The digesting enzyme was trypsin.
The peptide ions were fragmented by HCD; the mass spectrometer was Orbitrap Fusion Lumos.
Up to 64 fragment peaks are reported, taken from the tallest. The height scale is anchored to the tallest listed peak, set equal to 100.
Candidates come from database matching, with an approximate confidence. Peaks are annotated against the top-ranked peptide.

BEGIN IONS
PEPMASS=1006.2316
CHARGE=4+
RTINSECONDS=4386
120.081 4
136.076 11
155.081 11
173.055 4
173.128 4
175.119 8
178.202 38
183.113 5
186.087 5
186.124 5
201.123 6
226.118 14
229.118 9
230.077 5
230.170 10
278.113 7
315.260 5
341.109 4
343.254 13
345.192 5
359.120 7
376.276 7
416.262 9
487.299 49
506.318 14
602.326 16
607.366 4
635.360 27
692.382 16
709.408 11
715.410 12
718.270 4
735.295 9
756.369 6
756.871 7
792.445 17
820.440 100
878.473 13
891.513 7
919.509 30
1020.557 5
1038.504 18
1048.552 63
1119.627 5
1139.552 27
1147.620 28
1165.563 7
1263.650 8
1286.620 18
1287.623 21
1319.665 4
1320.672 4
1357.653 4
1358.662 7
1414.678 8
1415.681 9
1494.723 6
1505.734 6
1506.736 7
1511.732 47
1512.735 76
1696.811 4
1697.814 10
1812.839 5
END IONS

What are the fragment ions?
  175.119 y1
  416.262 y4
  487.299 y5
  602.326 y6
  715.410 y7
  878.473 y8
  1038.504 y9
  1139.552 y10
  1286.620 y11
  1357.653 y12
  1414.678 y13
  1511.732 y14
  756.369 y14^2
  1696.811 y16
  343.254 b1
  506.318 b2
  635.360 b3
  692.382 b4
  820.440 b5
  919.509 b6
  1048.552 b7
  1147.620 b8
  1319.665 b10
  1505.734 b12
  315.260 a1
  607.366 a3
  792.445 a5
  891.513 a6
  1020.557 a7
  1119.627 a8
  155.081 int(PG)
  173.055 int(N(deam)G)
  173.128 int(SI-28)
  183.113 int(SI-18)
  186.087 int(GQ)
  201.123 int(SI)
  226.118 int(QP)
  229.118 int(VE)
  230.077 int(N(deam)GG)
  278.113 int(YN)
  359.120 int(N(deam)GGE)
  120.081 immonium F
  136.076 immonium Y
  230.170 tag ion
  756.871 y14^2 iso1
  1287.623 y11 iso1
  1320.672 b10 iso1
  1358.662 y12 iso1
  1415.681 y13 iso1
  1506.736 b12 iso1
  1512.735 y14 iso1

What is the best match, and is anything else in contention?
(tmt)-IYEGQVEVN(deam)GGEYNVESIDGQPGAFTC(cam)YLDAGLAR 95%

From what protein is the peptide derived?
Large ribosomal subunit protein uL18 (Rpl5, P47962), residues 118 to 152.

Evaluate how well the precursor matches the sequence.
The calculated m/z equals 1006.2295; accordingly, the error equals +2.1 ppm.